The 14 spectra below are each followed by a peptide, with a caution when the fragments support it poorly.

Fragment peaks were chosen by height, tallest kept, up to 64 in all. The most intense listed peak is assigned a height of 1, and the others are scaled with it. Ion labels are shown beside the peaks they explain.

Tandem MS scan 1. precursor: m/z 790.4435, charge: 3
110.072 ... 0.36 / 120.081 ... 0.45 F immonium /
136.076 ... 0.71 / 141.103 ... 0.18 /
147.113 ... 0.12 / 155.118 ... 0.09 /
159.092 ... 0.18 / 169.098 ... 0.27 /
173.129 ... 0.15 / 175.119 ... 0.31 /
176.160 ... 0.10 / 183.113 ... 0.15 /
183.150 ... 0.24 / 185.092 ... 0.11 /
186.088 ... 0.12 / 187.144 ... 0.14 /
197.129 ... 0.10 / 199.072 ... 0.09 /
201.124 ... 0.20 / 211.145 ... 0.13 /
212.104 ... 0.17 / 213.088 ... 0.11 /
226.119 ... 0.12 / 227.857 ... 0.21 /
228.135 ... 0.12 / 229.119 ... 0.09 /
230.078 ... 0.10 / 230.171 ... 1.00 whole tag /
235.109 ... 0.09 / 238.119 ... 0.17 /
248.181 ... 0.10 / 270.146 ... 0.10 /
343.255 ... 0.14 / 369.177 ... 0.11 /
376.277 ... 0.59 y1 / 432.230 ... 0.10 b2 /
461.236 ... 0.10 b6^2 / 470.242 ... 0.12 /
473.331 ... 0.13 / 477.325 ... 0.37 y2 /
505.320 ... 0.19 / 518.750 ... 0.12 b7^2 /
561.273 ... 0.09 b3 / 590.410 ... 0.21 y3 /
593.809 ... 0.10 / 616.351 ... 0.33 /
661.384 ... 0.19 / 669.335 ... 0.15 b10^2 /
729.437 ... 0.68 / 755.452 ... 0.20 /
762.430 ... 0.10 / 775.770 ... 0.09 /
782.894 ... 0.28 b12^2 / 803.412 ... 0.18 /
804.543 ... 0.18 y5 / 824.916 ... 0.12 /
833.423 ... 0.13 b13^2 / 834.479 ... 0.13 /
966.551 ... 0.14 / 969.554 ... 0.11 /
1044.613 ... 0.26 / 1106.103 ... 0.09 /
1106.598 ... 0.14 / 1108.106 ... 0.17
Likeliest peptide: [TMT6plex]-SDEFGRDLSTVQTLLTK[TMT6plex] via the M+1 peak (almost certain)
Mods: a TMT 6/10/11-plex tag on the N-terminus and a TMT 6/10/11-plex tag on K17; Bond coverage: 10 of 16

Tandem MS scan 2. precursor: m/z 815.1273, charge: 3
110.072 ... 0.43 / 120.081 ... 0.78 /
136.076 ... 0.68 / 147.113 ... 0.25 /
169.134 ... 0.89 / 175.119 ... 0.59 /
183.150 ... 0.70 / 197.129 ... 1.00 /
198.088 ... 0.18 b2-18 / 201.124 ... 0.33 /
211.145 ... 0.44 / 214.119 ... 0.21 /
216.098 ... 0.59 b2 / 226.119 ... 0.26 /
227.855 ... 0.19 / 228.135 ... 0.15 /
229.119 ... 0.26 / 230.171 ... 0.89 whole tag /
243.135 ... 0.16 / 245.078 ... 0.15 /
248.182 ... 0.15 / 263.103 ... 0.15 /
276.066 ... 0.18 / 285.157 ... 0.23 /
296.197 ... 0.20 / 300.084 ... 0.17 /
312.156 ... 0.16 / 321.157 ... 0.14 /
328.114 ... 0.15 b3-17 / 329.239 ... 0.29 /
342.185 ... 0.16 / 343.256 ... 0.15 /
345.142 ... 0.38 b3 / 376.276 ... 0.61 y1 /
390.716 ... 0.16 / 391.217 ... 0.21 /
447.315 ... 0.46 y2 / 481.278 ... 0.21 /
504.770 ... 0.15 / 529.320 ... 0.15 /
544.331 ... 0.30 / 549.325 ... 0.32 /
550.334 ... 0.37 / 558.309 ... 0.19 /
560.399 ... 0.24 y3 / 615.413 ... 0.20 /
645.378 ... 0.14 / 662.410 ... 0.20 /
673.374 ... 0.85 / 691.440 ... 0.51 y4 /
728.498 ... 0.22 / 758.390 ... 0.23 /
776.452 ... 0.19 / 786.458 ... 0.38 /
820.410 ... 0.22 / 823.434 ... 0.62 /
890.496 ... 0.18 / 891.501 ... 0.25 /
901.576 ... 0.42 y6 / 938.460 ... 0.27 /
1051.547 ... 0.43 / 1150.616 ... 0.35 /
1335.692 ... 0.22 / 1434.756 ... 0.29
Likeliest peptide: SQELLDTLQTNTVVPIMLAK[TMT6plex] (highly likely)
Mods: a TMT 6/10/11-plex tag on K20; Precursor mass error: -0.2 ppm; Bond coverage: 7 of 19

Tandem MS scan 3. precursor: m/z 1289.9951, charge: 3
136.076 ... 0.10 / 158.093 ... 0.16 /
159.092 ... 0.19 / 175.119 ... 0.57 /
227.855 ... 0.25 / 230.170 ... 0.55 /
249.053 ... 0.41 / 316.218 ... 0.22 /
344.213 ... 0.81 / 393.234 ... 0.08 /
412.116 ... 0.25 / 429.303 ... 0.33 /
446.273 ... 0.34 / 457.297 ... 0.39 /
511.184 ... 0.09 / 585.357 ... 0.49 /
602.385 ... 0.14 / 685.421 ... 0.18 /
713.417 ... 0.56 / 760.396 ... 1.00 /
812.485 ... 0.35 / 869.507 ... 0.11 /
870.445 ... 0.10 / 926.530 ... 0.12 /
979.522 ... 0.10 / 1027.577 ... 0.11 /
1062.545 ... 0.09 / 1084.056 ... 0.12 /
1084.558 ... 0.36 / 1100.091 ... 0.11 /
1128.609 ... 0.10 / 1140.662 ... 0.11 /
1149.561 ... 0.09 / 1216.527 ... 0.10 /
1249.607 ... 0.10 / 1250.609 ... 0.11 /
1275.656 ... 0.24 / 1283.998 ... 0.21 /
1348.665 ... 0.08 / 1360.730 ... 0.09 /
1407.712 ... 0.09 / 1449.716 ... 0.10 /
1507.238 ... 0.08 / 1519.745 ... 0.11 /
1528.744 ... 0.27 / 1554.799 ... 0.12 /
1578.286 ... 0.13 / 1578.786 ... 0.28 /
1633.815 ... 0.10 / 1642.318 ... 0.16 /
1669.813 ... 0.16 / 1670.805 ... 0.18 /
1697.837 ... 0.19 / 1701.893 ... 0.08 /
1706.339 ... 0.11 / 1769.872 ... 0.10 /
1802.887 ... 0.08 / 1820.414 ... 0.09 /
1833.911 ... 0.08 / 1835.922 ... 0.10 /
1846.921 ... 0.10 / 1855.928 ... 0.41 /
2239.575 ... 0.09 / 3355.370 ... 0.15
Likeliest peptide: no reliable match

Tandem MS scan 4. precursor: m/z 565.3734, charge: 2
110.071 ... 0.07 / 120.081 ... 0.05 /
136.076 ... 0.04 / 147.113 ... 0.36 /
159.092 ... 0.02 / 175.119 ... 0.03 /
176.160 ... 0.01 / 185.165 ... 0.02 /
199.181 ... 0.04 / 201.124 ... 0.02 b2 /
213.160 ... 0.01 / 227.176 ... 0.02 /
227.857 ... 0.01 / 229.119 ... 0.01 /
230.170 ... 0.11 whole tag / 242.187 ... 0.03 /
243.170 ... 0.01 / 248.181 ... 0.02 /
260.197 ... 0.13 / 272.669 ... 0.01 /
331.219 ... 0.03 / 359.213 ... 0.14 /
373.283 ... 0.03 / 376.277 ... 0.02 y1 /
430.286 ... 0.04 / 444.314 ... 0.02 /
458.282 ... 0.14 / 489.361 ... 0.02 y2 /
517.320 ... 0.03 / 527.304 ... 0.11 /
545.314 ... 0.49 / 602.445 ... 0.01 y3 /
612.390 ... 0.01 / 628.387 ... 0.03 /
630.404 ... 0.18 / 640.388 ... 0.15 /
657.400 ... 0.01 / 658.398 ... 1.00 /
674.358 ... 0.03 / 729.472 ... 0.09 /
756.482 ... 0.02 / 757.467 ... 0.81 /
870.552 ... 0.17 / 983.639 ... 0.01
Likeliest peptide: TVVIDLIK[TMT6plex] (less likely)

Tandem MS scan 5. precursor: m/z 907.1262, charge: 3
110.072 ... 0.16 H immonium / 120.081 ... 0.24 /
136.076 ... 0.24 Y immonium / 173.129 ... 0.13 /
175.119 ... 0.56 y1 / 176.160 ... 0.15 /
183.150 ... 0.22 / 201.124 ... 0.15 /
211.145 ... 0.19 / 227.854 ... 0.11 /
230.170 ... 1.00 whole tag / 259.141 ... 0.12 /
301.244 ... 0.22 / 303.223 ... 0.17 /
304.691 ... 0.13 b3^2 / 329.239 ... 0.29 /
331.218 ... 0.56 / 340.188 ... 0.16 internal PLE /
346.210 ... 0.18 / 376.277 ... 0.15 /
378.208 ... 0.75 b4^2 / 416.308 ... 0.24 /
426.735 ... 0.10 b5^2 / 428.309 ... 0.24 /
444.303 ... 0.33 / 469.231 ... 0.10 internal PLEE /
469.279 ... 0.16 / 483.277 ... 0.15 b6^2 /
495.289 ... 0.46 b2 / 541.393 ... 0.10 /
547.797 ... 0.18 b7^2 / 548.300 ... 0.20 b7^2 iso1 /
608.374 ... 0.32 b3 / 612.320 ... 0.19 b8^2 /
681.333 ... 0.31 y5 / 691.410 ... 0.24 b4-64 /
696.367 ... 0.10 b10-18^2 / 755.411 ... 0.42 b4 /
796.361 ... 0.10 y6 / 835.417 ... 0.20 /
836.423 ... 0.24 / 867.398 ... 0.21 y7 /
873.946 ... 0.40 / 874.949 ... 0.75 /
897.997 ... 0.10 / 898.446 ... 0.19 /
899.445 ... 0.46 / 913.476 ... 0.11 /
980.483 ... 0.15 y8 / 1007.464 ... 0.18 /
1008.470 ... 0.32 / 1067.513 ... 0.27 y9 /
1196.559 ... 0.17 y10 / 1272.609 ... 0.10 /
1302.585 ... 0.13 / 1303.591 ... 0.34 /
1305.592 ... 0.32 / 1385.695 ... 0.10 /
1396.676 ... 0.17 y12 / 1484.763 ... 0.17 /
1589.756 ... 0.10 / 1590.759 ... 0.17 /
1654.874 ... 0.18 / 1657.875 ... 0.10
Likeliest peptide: [TMT6plex]-QHIM[Oxidation]PLEEVSLESIADNQTYR via the M+1 peak (almost certain)
Mods: a TMT 6/10/11-plex tag on the N-terminus and oxidation on M4; Bond coverage: 15 of 20

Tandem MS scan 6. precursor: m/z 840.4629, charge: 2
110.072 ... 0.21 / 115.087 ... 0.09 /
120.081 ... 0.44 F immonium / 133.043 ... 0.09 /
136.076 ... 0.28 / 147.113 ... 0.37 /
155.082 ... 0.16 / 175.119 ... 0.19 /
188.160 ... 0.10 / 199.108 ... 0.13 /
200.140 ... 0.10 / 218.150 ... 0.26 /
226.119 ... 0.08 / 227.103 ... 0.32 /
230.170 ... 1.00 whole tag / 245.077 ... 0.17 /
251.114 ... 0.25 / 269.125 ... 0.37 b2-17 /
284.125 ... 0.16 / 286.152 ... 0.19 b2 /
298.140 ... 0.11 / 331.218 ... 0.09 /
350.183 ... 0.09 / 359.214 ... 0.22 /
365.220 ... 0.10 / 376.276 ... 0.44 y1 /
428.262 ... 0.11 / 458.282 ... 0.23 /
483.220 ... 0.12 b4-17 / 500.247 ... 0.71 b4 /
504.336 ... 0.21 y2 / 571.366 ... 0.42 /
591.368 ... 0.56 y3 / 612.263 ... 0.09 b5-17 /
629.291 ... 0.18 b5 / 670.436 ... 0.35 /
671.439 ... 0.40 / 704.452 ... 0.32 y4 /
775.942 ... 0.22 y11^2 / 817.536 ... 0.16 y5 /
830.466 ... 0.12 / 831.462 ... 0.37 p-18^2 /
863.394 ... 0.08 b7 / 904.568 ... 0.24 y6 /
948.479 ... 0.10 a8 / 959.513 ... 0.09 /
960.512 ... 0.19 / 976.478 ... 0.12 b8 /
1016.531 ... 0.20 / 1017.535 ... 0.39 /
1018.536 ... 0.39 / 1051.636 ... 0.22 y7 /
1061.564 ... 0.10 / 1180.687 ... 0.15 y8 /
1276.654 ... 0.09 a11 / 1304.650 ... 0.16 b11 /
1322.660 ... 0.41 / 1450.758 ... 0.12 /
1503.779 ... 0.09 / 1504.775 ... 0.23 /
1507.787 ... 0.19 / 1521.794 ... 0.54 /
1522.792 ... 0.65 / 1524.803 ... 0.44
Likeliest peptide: ERVDEFSLLSQK[TMT6plex] (almost certain)
Mods: a TMT 6/10/11-plex tag on K12; Precursor mass error: +1.2 ppm; Bond coverage: 10 of 11

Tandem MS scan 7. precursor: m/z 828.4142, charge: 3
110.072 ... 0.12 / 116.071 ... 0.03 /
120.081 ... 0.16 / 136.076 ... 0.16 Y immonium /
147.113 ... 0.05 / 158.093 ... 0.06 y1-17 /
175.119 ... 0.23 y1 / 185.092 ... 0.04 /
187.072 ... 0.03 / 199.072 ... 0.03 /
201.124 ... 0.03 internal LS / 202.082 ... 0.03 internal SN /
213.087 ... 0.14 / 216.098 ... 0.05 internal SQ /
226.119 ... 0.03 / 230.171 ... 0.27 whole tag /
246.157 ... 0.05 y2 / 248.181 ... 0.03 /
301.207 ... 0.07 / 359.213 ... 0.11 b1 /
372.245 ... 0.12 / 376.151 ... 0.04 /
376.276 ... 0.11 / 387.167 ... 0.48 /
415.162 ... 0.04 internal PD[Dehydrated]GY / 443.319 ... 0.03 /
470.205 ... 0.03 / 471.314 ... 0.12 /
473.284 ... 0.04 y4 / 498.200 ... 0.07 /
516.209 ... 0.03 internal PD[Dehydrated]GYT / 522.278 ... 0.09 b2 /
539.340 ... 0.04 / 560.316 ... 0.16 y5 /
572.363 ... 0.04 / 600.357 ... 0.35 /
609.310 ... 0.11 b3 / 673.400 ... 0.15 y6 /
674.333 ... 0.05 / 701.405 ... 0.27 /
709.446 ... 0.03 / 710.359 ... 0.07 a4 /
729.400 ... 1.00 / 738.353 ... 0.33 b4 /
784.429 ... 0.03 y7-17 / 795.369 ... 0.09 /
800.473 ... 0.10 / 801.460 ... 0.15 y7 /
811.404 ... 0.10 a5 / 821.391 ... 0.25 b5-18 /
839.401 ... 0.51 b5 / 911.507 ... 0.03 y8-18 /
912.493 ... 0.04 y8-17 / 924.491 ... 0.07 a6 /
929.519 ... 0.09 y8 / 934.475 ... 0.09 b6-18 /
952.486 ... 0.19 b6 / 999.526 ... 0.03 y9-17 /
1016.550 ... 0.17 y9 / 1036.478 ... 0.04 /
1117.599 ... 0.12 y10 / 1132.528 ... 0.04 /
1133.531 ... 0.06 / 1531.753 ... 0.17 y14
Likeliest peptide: [TMT6plex]-EYSETIPD[Dehydrated]GYTSQQLSNLAR (highly likely)
Mods: a TMT 6/10/11-plex tag on the N-terminus and dehydration on D8; Precursor mass error: +1.2 ppm; Bond coverage: 15 of 19

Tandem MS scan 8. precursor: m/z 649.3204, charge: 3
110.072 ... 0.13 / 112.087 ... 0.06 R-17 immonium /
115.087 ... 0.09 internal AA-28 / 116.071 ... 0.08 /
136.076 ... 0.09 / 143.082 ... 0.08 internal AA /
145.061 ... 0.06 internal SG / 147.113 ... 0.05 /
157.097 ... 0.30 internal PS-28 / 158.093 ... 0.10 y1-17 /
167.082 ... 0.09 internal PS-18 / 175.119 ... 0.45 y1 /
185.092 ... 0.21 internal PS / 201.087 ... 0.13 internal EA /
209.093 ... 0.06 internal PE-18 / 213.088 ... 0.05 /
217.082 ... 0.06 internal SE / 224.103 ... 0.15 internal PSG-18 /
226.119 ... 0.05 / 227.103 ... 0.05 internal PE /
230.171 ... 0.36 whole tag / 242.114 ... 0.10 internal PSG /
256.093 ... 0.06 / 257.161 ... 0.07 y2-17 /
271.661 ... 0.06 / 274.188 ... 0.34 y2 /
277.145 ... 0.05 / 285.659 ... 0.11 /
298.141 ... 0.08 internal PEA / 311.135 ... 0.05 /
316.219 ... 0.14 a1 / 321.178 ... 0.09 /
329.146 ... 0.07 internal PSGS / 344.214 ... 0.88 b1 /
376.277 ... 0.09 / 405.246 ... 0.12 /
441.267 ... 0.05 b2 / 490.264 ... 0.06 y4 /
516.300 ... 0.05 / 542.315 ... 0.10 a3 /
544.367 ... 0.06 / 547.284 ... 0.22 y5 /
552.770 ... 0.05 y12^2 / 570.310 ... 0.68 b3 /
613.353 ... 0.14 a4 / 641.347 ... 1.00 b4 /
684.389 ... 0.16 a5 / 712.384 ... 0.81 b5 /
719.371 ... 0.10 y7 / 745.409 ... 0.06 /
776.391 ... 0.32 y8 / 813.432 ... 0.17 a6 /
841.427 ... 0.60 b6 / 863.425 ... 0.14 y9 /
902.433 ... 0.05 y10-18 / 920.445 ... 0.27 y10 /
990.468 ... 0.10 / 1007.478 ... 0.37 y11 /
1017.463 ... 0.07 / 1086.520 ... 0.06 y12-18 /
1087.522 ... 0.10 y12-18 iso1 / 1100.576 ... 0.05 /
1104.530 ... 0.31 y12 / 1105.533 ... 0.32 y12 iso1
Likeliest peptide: [TMT6plex]-NPEAAEPSGSGATGSEVR via the M+1 peak (almost certain)
Mods: a TMT 6/10/11-plex tag on the N-terminus; Bond coverage: 15 of 17

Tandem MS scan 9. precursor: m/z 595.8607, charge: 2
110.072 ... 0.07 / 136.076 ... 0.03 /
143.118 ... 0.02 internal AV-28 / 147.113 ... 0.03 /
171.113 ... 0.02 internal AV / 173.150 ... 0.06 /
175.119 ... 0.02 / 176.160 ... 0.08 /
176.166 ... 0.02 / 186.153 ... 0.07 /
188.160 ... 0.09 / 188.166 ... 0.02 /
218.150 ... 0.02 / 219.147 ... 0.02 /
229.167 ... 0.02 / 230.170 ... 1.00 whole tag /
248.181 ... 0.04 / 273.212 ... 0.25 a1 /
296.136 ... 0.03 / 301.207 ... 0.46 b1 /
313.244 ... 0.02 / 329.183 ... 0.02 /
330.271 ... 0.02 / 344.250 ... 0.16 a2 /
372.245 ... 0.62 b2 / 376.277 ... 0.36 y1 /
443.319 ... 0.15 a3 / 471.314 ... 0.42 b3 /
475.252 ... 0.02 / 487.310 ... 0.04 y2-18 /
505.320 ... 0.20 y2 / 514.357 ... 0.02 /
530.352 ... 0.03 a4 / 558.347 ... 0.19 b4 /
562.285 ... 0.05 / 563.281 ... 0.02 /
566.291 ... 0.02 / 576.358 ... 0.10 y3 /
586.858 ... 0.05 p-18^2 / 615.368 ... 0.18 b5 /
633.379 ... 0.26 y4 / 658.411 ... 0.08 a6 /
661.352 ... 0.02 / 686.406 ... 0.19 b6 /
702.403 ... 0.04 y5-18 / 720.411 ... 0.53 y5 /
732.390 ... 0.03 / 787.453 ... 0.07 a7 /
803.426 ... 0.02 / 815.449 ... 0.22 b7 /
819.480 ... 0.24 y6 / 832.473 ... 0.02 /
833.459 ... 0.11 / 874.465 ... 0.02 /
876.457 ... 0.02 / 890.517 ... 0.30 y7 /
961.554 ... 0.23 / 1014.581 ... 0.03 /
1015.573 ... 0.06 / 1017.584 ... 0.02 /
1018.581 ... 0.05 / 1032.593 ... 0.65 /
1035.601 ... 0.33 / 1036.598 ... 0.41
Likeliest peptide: [TMT6plex]-AAVSGAEK[TMT6plex] (almost certain)
Mods: a TMT 6/10/11-plex tag on the N-terminus and a TMT 6/10/11-plex tag on K8; Precursor mass error: -0.3 ppm; Bond coverage: 7 of 7

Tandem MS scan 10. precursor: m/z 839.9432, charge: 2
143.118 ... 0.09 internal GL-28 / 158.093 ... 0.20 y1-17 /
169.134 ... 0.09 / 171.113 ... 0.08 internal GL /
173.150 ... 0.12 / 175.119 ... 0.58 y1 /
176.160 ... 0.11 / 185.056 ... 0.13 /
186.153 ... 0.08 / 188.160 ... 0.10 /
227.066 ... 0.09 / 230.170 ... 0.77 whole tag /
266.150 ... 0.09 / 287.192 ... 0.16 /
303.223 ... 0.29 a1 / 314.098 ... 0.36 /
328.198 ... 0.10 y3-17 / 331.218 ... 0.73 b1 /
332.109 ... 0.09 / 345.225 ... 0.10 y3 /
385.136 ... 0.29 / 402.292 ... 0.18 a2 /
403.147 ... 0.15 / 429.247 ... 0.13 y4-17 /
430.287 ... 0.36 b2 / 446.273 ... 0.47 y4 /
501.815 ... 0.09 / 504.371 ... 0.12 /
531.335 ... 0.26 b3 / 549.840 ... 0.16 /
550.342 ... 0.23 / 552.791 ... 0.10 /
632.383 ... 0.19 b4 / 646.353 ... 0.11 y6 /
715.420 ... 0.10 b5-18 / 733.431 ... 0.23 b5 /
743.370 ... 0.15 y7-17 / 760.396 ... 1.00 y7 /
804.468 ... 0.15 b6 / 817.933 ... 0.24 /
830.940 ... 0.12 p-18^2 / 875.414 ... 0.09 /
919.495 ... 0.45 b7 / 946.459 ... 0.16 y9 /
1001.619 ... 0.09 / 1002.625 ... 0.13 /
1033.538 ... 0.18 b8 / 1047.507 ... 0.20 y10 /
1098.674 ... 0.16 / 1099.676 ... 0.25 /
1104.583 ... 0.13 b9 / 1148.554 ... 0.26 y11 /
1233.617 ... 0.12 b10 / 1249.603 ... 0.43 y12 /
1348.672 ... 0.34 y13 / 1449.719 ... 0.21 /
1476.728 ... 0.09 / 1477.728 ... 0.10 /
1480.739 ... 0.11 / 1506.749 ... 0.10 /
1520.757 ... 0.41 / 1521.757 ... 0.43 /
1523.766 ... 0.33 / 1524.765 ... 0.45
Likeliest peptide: [TMT6plex]-TVTTTADNAETGLR (almost certain)
Mods: a TMT 6/10/11-plex tag on the N-terminus; Precursor mass error: -1.1 ppm; Bond coverage: 12 of 13

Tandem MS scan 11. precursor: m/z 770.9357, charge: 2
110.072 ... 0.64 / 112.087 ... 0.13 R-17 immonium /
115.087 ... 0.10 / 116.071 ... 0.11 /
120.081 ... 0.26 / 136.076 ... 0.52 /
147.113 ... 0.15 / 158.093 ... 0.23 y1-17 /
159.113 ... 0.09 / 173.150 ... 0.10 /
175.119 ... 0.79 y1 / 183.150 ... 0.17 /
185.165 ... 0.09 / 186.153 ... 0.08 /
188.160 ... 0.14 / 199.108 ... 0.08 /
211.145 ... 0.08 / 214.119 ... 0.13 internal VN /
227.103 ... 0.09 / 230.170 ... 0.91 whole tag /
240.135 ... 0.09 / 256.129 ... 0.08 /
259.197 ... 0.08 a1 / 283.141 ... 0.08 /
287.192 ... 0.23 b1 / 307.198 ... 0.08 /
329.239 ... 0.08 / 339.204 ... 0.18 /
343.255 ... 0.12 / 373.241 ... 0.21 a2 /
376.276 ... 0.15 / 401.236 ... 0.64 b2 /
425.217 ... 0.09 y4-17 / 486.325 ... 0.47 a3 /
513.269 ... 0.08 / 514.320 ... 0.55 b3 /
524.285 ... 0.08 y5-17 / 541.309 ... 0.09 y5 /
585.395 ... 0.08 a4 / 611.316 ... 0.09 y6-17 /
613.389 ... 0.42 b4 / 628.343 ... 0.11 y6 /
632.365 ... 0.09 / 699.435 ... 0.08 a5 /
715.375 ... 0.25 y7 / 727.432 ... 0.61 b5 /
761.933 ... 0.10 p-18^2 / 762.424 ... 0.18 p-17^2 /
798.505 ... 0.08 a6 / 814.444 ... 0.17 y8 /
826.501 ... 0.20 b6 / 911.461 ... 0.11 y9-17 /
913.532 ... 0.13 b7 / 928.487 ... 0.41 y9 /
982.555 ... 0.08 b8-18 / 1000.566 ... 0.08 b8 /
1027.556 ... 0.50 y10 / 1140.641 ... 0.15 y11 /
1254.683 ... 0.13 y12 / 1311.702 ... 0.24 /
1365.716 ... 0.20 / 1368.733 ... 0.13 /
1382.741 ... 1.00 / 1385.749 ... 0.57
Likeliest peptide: [TMT6plex]-GNIVNVSSVN[Ammonia-loss]GIR (more likely than not)

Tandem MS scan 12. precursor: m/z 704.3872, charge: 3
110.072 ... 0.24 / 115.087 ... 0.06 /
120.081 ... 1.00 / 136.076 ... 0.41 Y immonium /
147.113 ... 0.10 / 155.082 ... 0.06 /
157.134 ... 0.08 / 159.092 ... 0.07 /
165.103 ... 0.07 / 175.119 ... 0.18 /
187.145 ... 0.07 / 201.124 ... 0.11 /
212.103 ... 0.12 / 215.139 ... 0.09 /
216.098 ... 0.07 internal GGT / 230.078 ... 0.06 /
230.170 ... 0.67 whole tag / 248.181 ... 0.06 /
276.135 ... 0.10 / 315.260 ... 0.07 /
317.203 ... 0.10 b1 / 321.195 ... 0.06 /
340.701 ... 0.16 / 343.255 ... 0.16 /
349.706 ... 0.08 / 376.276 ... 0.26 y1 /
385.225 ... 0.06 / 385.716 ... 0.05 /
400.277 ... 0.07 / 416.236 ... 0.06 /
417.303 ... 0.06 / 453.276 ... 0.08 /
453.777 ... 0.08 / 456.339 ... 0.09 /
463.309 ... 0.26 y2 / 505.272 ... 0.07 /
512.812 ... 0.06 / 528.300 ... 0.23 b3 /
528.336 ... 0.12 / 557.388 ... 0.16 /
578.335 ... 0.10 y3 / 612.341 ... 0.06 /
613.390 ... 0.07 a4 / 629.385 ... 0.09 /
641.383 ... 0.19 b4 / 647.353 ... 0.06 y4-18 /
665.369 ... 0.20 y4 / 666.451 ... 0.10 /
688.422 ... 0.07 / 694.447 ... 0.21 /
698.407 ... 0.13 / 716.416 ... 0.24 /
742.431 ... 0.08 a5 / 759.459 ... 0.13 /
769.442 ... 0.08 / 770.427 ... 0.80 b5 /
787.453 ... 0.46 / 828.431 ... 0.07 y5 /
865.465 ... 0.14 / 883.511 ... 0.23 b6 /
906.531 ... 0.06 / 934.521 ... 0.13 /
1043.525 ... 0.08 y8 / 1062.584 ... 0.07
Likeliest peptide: [TMT6plex]-SPNLEILAGGTYSDSK[TMT6plex] via the M+1 peak (almost certain)
Mods: a TMT 6/10/11-plex tag on the N-terminus and a TMT 6/10/11-plex tag on K16; Bond coverage: 11 of 15

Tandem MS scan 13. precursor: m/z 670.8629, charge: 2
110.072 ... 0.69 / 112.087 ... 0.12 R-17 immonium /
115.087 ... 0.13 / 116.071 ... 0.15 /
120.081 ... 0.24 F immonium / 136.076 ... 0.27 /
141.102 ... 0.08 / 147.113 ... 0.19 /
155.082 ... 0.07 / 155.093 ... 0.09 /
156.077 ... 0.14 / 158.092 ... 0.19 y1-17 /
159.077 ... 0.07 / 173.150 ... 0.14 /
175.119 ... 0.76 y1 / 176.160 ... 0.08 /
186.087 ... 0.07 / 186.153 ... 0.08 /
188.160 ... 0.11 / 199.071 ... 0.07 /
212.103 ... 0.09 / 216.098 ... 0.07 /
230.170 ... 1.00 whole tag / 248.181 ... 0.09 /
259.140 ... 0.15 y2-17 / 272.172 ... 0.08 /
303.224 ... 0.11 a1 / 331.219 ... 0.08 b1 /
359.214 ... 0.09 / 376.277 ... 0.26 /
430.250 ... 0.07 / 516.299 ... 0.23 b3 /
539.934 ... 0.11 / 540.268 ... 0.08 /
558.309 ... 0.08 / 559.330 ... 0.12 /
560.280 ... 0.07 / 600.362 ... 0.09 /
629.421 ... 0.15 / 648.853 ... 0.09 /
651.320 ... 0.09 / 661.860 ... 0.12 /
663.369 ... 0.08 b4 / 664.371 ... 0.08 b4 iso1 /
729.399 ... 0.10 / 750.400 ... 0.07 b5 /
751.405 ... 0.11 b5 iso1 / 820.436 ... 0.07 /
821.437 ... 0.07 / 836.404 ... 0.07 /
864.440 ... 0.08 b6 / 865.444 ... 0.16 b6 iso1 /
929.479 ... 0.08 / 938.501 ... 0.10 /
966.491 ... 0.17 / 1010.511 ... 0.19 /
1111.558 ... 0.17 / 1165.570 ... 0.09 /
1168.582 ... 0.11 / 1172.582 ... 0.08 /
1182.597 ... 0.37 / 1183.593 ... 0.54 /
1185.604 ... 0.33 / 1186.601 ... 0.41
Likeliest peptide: [TMT6plex]-TGQFSNTVTR via the M+1 peak (almost certain)
Mods: a TMT 6/10/11-plex tag on the N-terminus; Bond coverage: 6 of 9

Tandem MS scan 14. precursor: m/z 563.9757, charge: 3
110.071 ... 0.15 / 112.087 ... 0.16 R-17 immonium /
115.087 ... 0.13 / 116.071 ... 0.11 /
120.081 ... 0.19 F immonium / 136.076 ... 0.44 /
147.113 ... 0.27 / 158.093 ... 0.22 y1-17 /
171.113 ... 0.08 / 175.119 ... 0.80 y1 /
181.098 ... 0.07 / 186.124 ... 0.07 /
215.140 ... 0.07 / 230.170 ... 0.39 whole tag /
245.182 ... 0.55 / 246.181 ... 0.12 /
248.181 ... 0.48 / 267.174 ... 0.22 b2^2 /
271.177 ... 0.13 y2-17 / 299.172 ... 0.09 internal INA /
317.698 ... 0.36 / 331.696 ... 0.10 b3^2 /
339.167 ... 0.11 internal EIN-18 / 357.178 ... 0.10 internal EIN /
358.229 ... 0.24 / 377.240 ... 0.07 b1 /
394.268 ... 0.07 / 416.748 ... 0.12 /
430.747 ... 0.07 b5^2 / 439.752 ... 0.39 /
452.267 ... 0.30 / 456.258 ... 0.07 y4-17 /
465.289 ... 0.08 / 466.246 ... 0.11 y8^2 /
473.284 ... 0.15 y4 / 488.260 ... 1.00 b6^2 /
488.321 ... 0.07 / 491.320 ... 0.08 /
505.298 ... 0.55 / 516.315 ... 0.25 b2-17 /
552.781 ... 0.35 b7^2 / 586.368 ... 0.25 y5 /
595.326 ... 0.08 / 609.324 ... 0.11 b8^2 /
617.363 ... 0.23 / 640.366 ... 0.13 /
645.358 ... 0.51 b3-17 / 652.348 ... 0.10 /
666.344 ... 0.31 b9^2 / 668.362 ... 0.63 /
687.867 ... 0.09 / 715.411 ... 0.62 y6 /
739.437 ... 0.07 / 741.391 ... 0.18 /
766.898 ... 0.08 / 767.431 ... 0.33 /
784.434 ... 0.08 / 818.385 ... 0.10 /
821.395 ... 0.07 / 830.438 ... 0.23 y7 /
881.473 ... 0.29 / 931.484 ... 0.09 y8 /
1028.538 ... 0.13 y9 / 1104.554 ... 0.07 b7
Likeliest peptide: [TMT6plex]-FREPTN[Deamidated]EINALR (almost certain)
Mods: a TMT 6/10/11-plex tag on the N-terminus and deamidation on N6; Precursor mass error: +0.2 ppm; Bond coverage: 10 of 11

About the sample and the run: Derived from Drosophila melanogaster. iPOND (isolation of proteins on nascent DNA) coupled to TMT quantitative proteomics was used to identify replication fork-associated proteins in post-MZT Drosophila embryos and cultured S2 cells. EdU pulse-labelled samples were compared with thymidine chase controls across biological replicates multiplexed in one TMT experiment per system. Sample details: extract: iPOND streptavidin pull-down of EdU-labelled nascent chromatin; multiplexed conditions: EdU pulse and thymidine chase replicates. The protease used was trypsin. Method used for fragmentation: HCD.